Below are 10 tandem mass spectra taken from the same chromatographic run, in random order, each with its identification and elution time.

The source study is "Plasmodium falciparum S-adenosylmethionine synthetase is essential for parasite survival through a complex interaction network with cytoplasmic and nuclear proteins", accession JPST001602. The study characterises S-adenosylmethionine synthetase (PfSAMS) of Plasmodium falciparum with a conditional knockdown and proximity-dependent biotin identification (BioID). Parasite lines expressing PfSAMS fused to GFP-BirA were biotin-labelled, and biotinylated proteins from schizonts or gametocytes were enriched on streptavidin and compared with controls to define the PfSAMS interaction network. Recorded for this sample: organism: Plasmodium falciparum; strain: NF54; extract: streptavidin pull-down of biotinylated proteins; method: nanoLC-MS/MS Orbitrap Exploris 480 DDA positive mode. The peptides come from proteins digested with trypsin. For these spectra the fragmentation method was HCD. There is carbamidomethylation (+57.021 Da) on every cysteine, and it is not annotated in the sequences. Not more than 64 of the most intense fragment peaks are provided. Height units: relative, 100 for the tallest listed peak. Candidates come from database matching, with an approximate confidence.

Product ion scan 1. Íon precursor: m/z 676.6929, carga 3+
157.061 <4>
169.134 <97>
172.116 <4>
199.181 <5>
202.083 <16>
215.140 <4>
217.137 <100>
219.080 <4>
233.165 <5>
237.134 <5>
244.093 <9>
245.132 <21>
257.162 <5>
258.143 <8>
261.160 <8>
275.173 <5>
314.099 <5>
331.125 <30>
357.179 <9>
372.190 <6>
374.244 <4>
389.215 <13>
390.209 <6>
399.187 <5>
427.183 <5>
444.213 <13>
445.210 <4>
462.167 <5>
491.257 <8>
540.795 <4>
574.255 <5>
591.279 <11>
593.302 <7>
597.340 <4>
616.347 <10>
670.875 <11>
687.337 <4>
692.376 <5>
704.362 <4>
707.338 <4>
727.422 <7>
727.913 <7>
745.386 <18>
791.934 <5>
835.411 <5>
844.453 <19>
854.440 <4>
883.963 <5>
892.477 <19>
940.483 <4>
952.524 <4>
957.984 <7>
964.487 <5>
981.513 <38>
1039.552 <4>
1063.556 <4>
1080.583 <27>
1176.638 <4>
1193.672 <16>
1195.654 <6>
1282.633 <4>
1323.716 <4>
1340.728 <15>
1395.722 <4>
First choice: IMSNELFIVHVENINQK - 99%
Annotated peaks: internal SN 202.083 | a2 217.137 | internal MS 219.080 | internal LF-28 233.165 | internal VH 237.134 | internal NE 244.093 | b2 245.132 | y2-18 257.162 | y2-17 258.143 | internal LF 261.160 | y2 275.173 | internal SNE 331.125 | internal NEL 357.179 | y3-17 372.190 | internal LFI 374.244 | y3 389.215 | internal SNEL 444.213 | internal MSNE 462.167 | y8(2+) 491.257 | y9(2+) 540.795 | y10(2+) 597.340 | y5 616.347 | y11(2+) 670.875 | y12(2+) 727.422 | y6 745.386 | y13(2+) 791.934 | b7 835.411 | y7 844.453 | y15-17(2+) 883.963 | y15(2+) 892.477 | y16(2+) 957.984 | y8-17 964.487 | y8 981.513 | y9-17 1063.556 | y9 1080.583 | y10-17 1176.638 | y10 1193.672 | y11-17 1323.716 | y11 1340.728 | b12-17 1395.722
Recorded at 33.9 min

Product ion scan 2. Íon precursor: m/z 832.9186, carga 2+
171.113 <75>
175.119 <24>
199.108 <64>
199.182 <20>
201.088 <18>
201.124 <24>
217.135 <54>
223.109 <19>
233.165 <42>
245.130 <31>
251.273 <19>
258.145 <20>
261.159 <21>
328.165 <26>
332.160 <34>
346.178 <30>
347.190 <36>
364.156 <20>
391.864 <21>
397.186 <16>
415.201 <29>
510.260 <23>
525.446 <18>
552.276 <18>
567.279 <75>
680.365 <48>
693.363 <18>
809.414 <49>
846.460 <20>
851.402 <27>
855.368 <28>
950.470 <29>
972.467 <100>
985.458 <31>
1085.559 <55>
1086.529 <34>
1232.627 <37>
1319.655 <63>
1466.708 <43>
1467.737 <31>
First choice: TPFSFLYEIGYAEK - 99%
Annotated peaks: a2 171.113 | b2 199.108 | internal AE 201.088 | internal PF-28 217.135 | internal FL-28 233.165 | internal PF 245.130 | y2-18 258.145 | internal FL 261.159 | b3-18 328.165 | internal PFS 332.160 | b3 346.178 | y3 347.190 | b4-18 415.201 | y4 510.260 | y5 567.279 | y6 680.365 | b6 693.363 | y7 809.414 | y8 972.467 | b8 985.458 | y9 1085.559 | y10 1232.627 | y11 1319.655 | y12 1466.708
Recorded at 42.1 min

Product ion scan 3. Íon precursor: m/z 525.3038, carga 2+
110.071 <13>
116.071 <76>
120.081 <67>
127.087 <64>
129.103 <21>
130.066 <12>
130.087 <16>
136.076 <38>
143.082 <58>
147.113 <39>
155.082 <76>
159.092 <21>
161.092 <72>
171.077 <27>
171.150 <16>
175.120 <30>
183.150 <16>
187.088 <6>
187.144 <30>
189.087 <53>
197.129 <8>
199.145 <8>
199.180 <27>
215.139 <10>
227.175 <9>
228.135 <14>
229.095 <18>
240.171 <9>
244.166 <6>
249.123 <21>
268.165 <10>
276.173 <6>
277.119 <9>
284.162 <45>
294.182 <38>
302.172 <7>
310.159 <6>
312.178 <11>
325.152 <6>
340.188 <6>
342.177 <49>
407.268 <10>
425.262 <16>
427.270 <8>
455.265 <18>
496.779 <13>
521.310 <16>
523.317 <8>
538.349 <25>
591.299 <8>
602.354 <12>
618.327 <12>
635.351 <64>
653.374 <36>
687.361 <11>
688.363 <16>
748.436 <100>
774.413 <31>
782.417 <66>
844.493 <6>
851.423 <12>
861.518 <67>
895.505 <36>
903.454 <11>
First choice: STLLNNLFK - 99%
Annotated peaks: F immonium 120.081 | y1-18 129.103 | y1-17 130.087 | y1 147.113 | a2 161.092 | b2-18 171.077 | b2 189.087 | y2-18 276.173 | b3-18 284.162 | y2 294.182 | b3 302.172 | internal LNN 342.177 | y3 407.268 | internal LLNN 455.265 | y4 521.310 | y5-17 618.327 | y5 635.351 | y6 748.436 | y7-17 844.493 | y7 861.518
Recorded at 35.6 min

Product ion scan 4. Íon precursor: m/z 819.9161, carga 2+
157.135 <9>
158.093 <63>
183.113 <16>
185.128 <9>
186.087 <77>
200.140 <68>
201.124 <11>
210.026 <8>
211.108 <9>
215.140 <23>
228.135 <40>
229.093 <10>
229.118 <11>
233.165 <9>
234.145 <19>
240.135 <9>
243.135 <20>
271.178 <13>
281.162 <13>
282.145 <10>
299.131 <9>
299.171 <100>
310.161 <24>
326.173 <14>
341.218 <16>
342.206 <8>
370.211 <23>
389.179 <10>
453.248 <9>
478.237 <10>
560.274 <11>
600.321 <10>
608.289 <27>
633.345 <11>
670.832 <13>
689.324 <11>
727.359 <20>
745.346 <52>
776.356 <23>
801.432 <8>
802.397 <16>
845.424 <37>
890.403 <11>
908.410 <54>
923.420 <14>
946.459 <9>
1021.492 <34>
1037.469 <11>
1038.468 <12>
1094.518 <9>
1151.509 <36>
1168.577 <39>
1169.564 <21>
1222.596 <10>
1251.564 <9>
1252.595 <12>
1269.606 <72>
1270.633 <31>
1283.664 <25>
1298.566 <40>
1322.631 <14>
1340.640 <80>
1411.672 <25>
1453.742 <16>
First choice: NALATFLYHTGSESK - 99%
Annotated peaks: internal AL-28 157.135 | a2 158.093 | internal AL 185.128 | b2 186.087 | y2 234.145 | a3 271.178 | b3-18 281.162 | b3-17 282.145 | b3 299.171 | b4 370.211 | b5-18 453.248 | b6-18 600.321 | y6 608.289 | y12(2+) 670.832 | y13(2+) 727.359 | y7 745.346 | y8-18 890.403 | y8 908.410 | y9 1021.492 | y10 1168.577 | y11-17 1252.595 | y11 1269.606 | y12-18 1322.631 | y12 1340.640 | y13 1453.742
Recorded at 30.5 min

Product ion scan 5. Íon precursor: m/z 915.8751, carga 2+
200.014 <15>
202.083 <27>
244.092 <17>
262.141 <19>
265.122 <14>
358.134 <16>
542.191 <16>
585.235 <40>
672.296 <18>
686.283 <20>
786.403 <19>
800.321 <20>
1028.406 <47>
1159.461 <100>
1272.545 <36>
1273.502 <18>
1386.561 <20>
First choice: NSDQNIMNNNTCYDK - 99%
Annotated peaks: b2 202.083 | internal DQ 244.092 | y2 262.141 | internal DQN 358.134 | b5-17 542.191 | y4 585.235 | b6 672.296 | y5 686.283 | y6 800.321 | y8 1028.406 | y9 1159.461 | y10 1272.545 | y11 1386.561
Recorded at 18.6 min

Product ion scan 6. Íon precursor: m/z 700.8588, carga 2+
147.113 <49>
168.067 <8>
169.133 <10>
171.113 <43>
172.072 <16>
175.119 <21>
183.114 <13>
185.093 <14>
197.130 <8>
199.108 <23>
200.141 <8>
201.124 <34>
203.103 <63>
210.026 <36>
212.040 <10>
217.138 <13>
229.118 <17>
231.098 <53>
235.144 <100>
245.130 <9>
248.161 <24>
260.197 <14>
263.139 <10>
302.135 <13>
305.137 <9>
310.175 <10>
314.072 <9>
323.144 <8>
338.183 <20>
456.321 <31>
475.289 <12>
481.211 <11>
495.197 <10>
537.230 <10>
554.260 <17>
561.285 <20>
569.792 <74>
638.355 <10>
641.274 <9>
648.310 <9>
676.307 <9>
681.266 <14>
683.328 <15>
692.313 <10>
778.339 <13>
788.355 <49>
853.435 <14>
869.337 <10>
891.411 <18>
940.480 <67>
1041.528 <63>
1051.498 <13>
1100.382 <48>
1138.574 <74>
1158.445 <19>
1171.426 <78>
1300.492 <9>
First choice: YVPTSNTYNITK - 99%
Annotated peaks: y1 147.113 | a2 235.144 | b2-18 245.130 | y2 248.161 | b2 263.139 | y4 475.289 | y10(2+) 569.792 | y5 638.355 | y7 853.435 | y8 940.480 | y9 1041.528 | y10 1138.574
Recorded at 21.8 min

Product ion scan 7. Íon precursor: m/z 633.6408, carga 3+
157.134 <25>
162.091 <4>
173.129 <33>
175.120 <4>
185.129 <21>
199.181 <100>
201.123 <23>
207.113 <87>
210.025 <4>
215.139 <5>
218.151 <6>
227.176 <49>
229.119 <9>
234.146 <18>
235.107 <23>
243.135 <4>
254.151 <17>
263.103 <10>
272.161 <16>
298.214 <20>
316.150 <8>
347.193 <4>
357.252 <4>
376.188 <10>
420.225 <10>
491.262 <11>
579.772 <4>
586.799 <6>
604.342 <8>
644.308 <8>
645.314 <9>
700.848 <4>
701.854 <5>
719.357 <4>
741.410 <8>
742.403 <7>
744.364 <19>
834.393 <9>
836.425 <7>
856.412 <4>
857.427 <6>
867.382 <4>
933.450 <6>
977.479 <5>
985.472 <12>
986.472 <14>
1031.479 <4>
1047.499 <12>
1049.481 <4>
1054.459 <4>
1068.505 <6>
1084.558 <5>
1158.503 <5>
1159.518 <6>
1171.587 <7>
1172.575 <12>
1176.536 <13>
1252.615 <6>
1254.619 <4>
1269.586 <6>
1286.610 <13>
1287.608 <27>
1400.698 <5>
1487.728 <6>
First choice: SFFDILENVDDEKEAK - 99%
Annotated peaks: y2-17 201.123 | a2 207.113 | y2 218.151 | b2 235.107 | y3 347.193 | internal FDI 376.188 | y10-18(2+) 579.772 | y5 604.342 | y11(2+) 645.314 | y12(2+) 701.854 | y6 719.357 | y7 834.393 | y8 933.450 | y9 1047.499 | y10-17 1159.518 | y10 1176.536
Looks chimeric with: LIALSIDSVEDHLAWSK (3+), giving b2 227.176 | y2 234.146 | b3 298.214 | y3 420.225 | y4 491.262 | y6 741.410 | y8 985.472 | y11 1286.610
Recorded at 38.0 min

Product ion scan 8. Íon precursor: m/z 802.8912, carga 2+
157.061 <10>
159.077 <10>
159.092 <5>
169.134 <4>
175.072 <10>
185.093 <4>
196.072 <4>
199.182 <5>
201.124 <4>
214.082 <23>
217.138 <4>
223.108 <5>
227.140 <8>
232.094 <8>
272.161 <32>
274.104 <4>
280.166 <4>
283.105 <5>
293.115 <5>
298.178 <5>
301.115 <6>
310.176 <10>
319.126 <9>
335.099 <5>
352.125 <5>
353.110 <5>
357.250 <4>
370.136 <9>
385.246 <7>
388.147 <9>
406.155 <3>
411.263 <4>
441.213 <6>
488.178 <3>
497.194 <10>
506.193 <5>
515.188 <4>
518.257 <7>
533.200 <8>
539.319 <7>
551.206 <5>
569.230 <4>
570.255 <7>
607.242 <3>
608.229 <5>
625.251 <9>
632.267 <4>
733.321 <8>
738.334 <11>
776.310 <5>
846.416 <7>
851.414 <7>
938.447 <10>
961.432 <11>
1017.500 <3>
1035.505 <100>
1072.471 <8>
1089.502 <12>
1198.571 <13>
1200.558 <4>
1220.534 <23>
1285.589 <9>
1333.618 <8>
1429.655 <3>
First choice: TGLLMQDLYEMYK - 99%
Annotated peaks: b2 159.077 | b3 272.161 | internal YE 293.115 | y2 310.176 | a4 357.250 | b4 385.246 | y3 441.213 | y4 570.255 | y5 733.321 | y6 846.416 | y7 961.432 | b9-18 1017.500 | b9 1035.505 | y8-17 1072.471 | y8 1089.502 | y9 1220.534 | y10 1333.618 | y11-17 1429.655
Recorded at 39.5 min

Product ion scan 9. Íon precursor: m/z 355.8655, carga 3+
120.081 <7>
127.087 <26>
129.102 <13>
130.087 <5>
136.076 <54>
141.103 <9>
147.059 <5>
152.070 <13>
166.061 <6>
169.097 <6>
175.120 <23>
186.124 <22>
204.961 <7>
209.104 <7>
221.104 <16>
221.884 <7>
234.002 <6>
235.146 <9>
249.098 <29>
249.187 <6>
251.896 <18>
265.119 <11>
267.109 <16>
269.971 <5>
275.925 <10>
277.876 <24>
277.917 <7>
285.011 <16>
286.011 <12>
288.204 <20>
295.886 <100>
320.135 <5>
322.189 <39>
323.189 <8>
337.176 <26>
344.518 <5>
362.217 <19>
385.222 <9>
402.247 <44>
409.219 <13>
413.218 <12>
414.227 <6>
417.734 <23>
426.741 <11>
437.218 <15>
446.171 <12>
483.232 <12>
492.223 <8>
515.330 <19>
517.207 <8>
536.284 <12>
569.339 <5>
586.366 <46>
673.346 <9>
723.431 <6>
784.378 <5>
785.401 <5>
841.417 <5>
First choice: NVEHALNLR - 99%
Annotated peaks: y1 175.120 | a2 186.124 | y2 288.204 | internal HAL 322.189 | y6(2+) 362.217 | y3-17 385.222 | y3 402.247 | y7-18(2+) 417.734 | y7(2+) 426.741 | internal VEHA 437.218 | y4 515.330 | y5-17 569.339 | y5 586.366 | y6 723.431
Recorded at 20.0 min

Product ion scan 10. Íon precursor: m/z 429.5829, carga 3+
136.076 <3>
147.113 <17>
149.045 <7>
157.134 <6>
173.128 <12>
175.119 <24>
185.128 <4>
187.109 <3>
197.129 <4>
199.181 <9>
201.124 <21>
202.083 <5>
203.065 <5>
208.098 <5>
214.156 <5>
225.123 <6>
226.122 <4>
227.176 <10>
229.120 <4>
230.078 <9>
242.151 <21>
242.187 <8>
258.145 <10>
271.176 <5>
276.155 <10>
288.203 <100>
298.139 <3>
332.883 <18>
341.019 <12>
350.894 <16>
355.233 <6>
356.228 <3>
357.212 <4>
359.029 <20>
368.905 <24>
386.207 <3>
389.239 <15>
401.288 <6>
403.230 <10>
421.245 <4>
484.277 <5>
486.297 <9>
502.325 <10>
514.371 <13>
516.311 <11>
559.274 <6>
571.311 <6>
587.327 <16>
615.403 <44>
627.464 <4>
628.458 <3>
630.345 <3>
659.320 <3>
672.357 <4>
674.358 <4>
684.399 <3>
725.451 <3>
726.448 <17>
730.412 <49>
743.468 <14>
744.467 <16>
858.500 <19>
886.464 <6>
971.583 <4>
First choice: ISDIKDVIDIR - 99%
Annotated peaks: a2 173.128 | y1 175.119 | b2 201.124 | y2-17 271.176 | y2 288.203 | b3-18 298.139 | internal DIK 357.212 | y3-17 386.207 | y3 403.230 | y7-17(2+) 421.245 | y8(2+) 486.297 | y4 516.311 | y10(2+) 587.327 | b6 672.357 | y6 730.412 | y7 858.500 | y8 971.583
Recorded at 29.8 min